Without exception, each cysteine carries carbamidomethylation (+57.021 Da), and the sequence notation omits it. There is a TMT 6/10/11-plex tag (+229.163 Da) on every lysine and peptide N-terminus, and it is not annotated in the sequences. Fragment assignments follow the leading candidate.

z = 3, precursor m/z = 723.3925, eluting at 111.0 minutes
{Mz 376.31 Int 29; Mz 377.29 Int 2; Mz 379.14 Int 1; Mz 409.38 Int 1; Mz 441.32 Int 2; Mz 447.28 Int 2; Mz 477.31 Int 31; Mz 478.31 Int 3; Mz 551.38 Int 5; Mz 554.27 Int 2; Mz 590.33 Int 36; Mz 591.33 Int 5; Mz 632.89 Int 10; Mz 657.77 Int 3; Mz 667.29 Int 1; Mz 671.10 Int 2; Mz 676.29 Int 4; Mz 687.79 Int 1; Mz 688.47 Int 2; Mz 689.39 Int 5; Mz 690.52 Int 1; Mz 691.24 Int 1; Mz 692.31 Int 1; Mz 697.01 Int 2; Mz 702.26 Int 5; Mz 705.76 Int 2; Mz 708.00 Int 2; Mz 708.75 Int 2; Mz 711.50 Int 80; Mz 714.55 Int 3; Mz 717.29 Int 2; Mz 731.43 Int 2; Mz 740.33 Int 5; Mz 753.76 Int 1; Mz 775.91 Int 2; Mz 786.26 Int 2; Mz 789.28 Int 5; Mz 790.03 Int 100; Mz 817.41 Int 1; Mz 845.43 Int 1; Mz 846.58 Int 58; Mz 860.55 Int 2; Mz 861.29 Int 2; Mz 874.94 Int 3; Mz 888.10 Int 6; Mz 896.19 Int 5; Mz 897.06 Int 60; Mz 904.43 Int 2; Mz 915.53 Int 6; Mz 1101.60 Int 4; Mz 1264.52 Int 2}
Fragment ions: y1 = 376.31; y2 = 477.31; y3 = 590.33; y4 = 689.39; b6 = 915.53; b7 = 1101.60; b7²⁺ = 551.38; b8²⁺ = 632.89; b9²⁺ = 676.29; b10²⁺ = 740.33; b11²⁺ = 790.03; b12²⁺ = 846.58; b13²⁺ = 897.06; b13-H2O²⁺ = 888.10; y1+i = 377.29; y2+i = 478.31; y3+i = 591.33; y4+i = 690.52
Peptide call: EENLAEWYSQVITK (99%)
Elemental formula: C93[13C]8H156N20[15N]2O30
Calculated mass: 2167.1567 Da
Error: -0.5 ppm
Backbone bonds with an ion: 8 of 13
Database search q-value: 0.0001
Protein's organism: Mus musculus
Observed mass: 2167.156 Da

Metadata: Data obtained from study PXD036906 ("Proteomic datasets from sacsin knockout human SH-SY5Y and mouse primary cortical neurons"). The sample material stems from Mus musculus. Cleaved with trypsin. Fragmented using CID. Fragment m/z values are accurate only to about 0.5.